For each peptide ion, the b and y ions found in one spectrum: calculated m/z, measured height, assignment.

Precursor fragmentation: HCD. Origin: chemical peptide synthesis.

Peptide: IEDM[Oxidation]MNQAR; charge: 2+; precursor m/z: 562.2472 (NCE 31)
175.119 160 y1
243.134 450 b2
246.156 170 y2
358.161 160 b3
374.215 150 y3
383.670 30 y6++
441.184 50 y7++
488.258 410 y4
619.298 529 y5
766.333 240 y6
881.360 999 y7
1010.403 529 y8

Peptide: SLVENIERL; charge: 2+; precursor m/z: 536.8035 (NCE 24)
132.102 50 y1
201.123 859 b2
288.203 100 y2
300.192 320 b3
387.211 10 y6++
417.246 320 y3
429.234 110 b4
436.745 519 y7++
471.256 180 b8++
493.287 50 y8++
530.330 150 y4
543.277 40 b5
644.373 509 y5
656.361 50 b6
773.415 999 y6
785.404 20 b7
872.484 959 y7
941.505 40 b8

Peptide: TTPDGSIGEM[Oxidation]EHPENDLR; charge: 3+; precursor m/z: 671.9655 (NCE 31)
175.119 90 y1
203.103 280 b2
288.203 999 y2
372.188 70 y6++
517.273 30 y4
671.788 280 y11++
728.330 190 y12++
729.341 40 b8
743.368 649 y6
771.846 90 y13++
800.357 480 y14++
857.870 400 y15++
858.384 380 b9
880.427 130 y7
906.397 470 y16++
1009.470 30 y8
1342.569 40 y11

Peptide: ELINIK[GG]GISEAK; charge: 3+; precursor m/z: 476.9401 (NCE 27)
147.113 40 y1
218.150 170 y2
243.134 80 b2
274.158 10 y5++
347.193 30 y3
356.218 30 b3
413.245 50 b6++
423.738 440 y7++
434.225 360 y4
470.261 120 b4
480.280 210 y8++
537.301 210 y9++
547.309 100 y5
583.345 50 b5
593.843 150 y10++
604.330 999 y6
606.335 20 b10++
846.468 120 y7
959.552 30 y8
1073.595 10 y9

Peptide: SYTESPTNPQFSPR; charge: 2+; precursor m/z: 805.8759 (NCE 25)
251.103 150 b2
272.172 110 y2
352.150 120 b3
359.204 180 y3
481.193 60 b4
506.272 70 y4
522.267 190 y9++
565.783 190 y10++
568.225 110 b5
630.304 10 y11++
634.331 20 y5
680.828 100 y12++
731.383 539 y6
766.325 20 b7
845.426 90 y7
880.368 50 b8
946.474 60 y8
1043.527 999 y9
1130.559 390 y10
1252.548 30 b11
1259.601 150 y11
1360.649 100 y12

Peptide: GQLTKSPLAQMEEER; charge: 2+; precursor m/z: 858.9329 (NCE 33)
175.119 110 y1
186.087 639 b2
299.171 250 b3
304.162 90 y2
400.219 190 b4
433.204 70 y3
528.314 40 b5
551.763 60 y9++
562.247 30 y4
595.280 20 y10++
615.346 230 b6
659.327 100 y11++
693.287 50 y5
709.851 50 y12++
766.393 30 y13++
821.346 80 y6
892.383 140 y7
1005.467 60 y8
1102.520 999 y9
1189.552 799 y10
1317.647 220 y11
1418.694 190 y12
1531.778 60 y13

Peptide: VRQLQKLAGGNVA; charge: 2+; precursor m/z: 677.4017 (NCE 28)
497.319 125 b4
583.344 500 b11++
625.378 375 b5
632.878 999 b12++
753.473 250 b6
866.557 250 b7
937.594 250 b8

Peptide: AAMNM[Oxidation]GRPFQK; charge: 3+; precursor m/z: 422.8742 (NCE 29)
143.081 290 b2
147.113 270 y1
275.171 40 y2
366.711 50 y6++
440.229 150 y7++
497.250 719 y8++
519.293 130 y4
562.771 999 y9++
598.289 450 y10++
732.415 250 y6
879.451 80 y7
993.493 90 y8